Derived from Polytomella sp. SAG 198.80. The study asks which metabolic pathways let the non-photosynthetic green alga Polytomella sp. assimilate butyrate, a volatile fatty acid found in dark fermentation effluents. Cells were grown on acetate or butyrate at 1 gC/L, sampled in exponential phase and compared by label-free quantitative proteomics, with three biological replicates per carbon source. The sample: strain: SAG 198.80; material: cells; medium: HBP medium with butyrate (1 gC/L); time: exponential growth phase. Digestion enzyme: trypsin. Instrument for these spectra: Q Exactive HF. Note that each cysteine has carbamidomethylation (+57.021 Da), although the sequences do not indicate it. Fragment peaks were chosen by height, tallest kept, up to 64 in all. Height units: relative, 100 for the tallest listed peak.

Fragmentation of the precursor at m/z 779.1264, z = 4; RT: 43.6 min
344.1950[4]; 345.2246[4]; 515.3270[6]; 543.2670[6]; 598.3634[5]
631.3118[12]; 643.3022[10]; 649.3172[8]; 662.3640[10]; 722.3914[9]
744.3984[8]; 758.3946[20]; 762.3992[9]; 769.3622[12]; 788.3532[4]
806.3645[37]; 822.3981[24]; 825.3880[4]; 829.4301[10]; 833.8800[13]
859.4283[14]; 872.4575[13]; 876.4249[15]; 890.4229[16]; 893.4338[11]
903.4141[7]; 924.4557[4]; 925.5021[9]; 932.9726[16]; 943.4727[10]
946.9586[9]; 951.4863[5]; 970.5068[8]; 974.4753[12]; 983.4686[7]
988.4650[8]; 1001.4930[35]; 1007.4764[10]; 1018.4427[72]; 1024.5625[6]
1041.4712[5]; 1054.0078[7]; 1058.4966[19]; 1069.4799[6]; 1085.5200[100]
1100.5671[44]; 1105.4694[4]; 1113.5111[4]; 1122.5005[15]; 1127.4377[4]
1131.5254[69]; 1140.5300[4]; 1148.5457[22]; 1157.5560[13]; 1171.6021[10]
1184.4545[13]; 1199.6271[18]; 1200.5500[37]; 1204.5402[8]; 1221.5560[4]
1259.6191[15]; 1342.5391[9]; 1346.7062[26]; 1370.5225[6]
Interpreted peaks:
y4: 515.33
y5 +M[Oxidation]: 662.36
y6 +C: 822.40
y7 +A: 893.43
y8 +N: 1007.48
y9 +D: 1122.50
y10 +V: 1221.56
b5: 643.30
b6 +Y: 806.36
b7 +P: 903.41
b8 +D: 1018.44
b9 +I: 1131.53
b10 +K: 1259.62
b12++ +YD: 769.36
b13++ +E: 833.88
b14++ +L: 890.42
b15++ +I: 946.96
b17++ +VD: 1054.01
y5-CH4SO: 598.36
y6-CH4SO: 758.39
y7-CH4SO: 829.43
y8-CH4SO: 943.47
y9-CH4SO: 1058.50
y9-NH3: 1105.47
y10-NH3: 1204.54
y16-NH3++: 983.47
b6-H2O: 788.35
b9-H2O: 1113.51
Peptide matches:
- EVREEYPDIKYDELIVDNACM[Oxidation]QLVR (prob. 0.99)
Modifications: oxidation on M21 | Chemical formula: C134H213N35O46S2 | Mass error: -2.6 ppm | Explained intensity: 45% | Cleavages seen: 16 of 24 | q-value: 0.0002 | Neutral mass: 3112.476 Da